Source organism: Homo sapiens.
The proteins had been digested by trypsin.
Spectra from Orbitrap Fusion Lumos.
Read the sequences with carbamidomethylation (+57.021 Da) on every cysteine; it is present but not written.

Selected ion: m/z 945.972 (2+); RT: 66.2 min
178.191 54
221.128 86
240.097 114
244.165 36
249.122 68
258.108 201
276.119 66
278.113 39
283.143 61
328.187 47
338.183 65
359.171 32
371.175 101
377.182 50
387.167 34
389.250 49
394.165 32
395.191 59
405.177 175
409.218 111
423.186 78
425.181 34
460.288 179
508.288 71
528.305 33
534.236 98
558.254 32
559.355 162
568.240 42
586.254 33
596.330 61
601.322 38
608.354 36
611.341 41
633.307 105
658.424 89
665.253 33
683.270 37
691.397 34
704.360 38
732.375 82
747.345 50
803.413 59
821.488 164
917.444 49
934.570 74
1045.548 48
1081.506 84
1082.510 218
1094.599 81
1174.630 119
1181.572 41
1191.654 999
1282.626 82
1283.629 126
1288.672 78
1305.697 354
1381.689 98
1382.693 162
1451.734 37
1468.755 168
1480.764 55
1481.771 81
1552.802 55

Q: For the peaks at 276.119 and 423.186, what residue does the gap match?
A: For a gap of 147.067, the match is phenylalanine (F), with residue mass 147.068.

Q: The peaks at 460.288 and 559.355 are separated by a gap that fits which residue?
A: A gap of 99.067 fits valine (V), residue mass 99.068.

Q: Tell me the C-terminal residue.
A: Residue: lysine (K).

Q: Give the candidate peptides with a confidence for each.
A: {"SSTFYNPCIYVVANKK": "99%"}

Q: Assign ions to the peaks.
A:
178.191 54 ?
221.128 86 internal TF-CO
240.097 114 ?
244.165 36 ?
249.122 68 internal TF
258.108 201 b3-H2O
276.119 66 b3
278.113 39 internal YN
283.143 61 ?
328.187 47 ?
338.183 65 ?
359.171 32 ?
371.175 101 internal PCI
377.182 50 ?
387.167 34 ?
389.250 49 y3
394.165 32 ?
395.191 59 a4
405.177 175 b4-H2O
409.218 111 ?
423.186 78 b4
425.181 34 internal FYN
460.288 179 y4
508.288 71 ?
528.305 33 ?
534.236 98 internal PCIY
558.254 32 a5
559.355 162 y5
568.240 42 b5-H2O
586.254 33 b5
596.330 61 y10²⁺
601.322 38 ?
608.354 36 ?
611.341 41 ?
633.307 105 internal PCIYV
658.424 89 y6
665.253 33 ?
683.270 37 b6-NH3
691.397 34 ?
704.360 38 ?
732.375 82 internal PCIYVV
747.345 50 ?
803.413 59 ?
821.488 164 y7
917.444 49 ?
934.570 74 y8
1045.548 48 ?
1081.506 84 ?
1082.510 218 ?
1094.599 81 y9
1174.630 119 y10-NH3
1181.572 41 ?
1191.654 999 y10
1282.626 82 ?
1283.629 126 ?
1288.672 78 y11-NH3
1305.697 354 y11
1381.689 98 ?
1382.693 162 ?
1451.734 37 y12-NH3
1468.755 168 y12
1480.764 55 ?
1481.771 81 ?
1552.802 55 ?

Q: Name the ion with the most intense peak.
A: The ion observed at m/z 1191.654 is y10. It represents the last 10 residues (PCIYVVANKK), charge 1+.

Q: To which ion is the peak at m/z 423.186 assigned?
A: The peak at m/z 423.186 comes from b4, that is, the first 4 residues (SSTF), charge 1+.